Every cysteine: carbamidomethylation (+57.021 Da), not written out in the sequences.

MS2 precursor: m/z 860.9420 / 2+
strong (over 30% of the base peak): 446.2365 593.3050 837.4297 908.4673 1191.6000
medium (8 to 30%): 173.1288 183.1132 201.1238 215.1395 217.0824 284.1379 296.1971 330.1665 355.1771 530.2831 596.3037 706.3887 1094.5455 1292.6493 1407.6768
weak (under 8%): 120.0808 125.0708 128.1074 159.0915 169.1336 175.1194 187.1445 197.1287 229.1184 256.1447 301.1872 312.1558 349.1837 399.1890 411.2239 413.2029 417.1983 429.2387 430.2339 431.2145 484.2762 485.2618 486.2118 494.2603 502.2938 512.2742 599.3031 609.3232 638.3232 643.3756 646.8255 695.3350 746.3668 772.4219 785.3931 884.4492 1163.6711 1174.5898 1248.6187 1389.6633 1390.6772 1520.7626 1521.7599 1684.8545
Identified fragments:
| m/z | ion |
|---|---|
| 120.0808 | F immonium |
| 159.0915 | W immonium |
| 173.1288 | a(2) |
| 175.1194 | y(1) |
| 183.1132 | b(2)-H2O |
| 187.1445 | TL-CO internal |
| 197.1287 | TL-H2O internal |
| 201.1238 | b(2) |
| 215.1395 | TL internal |
| 217.0824 | DT internal |
| 229.1184 | LD internal |
| 256.1447 | PW-CO internal |
| 284.1379 | PW internal |
| 296.1971 | b(3)-H2O |
| 312.1558 | TLD-H2O internal |
| 330.1665 | TLD internal |
| 349.1837 | y(3) |
| 355.1771 | PWA internal |
| 411.2239 | b(4)-H2O |
| 429.2387 | b(4) |
| 431.2145 | TLDT internal |
| 446.2365 | y(4) |
| 486.2118 | PWAM internal |
| 502.2938 | a(5) |
| 512.2742 | b(5)-H2O |
| 530.2831 | b(5) |
| 593.3050 | y(5) |
| 596.3037 | y(10)^2 |
| 599.3031 | PWAML internal |
| 609.3232 | b(6)-H2O |
| 646.8255 | y(11)^2 |
| 695.3350 | y(12)-H2O^2 |
| 706.3887 | y(6) |
| 746.3668 | PWAMLF internal |
| 837.4297 | y(7) |
| 884.4492 | b(8) |
| 908.4673 | y(8) |
| 1094.5455 | y(9) |
| 1191.6000 | y(10) |
| 1292.6493 | y(11) |
| 1389.6633 | y(12)-H2O |
| 1390.6772 | y(12)-H2O iso1 |
| 1407.6768 | y(12) |
| 1520.7626 | y(13) |
| 1521.7599 | y(13) iso1 |
Proposed sequence: VTLDTPWAMLFPSSR
Assignment confidence: firm, 99%
Alternative assignments: none
Modifications: none
Elemental formula: C79H121N19O22S
Calculated mass: 1719.8654 Da
Precursor mass error: +2.3 ppm
Matched intensity: 90%
Bond coverage: 12 of 14
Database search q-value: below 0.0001
Source protein: Phosphatidylglycerol--prolipoprotein diacylglyceryl transferase (lgt, Q7N8U5)
Protein positions: 156-170
Observed mass: 1719.869 Da
Residues the ladder does not order: V1-T2

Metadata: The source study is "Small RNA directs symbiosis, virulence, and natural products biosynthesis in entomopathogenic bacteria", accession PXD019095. Organism: Photorhabdus laumondii. Proteolysis was carried out with trypsin. Instrument | Q Exactive.